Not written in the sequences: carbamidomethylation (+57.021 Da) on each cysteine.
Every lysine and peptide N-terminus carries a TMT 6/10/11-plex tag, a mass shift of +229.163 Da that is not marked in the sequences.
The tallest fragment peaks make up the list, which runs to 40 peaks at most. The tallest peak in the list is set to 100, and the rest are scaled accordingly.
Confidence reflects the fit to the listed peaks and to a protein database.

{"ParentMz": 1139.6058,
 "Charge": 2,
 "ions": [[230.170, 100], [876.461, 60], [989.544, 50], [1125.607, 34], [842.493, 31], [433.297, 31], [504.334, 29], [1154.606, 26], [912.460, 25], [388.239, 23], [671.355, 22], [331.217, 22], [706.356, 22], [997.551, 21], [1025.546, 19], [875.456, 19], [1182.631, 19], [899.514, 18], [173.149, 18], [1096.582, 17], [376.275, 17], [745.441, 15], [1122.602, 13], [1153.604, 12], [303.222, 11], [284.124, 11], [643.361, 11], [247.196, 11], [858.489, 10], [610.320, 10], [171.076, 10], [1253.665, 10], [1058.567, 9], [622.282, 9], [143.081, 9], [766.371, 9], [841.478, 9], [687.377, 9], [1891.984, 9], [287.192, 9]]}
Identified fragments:
| m/z | ion |
|---|---|
| 376.275 | y1 +K |
| 433.297 | y2 +G |
| 504.334 | y3 +A |
| 745.441 | y6 +P[Oxidation]GA |
| 842.493 | y7 +P |
| 899.514 | y8 +G |
| 1125.607 | y10 +P[Oxidation]P[Oxidation] |
| 1182.631 | y11 +G |
| 1253.665 | y12 +A |
| 331.217 | b1 +T |
| 388.239 | b2 +G |
| 671.355 | b5 +P[Oxidation]P[Oxidation]G |
| 912.460 | b8 +PSG |
| 1025.546 | b9 +I |
| 1096.582 | b10 +A |
| 1153.604 | b11 +G |
| 303.222 | a1 |
| 643.361 | a5 |
| 997.551 | a9 |
| 143.081 | internal AA |
| 171.076 | internal GP[Oxidation] |
| 284.124 | internal GP[Oxidation]P[Oxidation] |
| 230.170 | intact tag |
Ranking:
* TGP[Oxidation]P[Oxidation]GPSGIAGP[Oxidation]P[Oxidation]GPP[Oxidation]GAAGK [leaning]
Observed mass: 2277.197 Da

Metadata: Species sampled: Mus musculus. Conditions of this sample: strain: C57BL/6J; genotype: wild type. The enzyme used for digestion was trypsin. Data were collected on Orbitrap Fusion Lumos.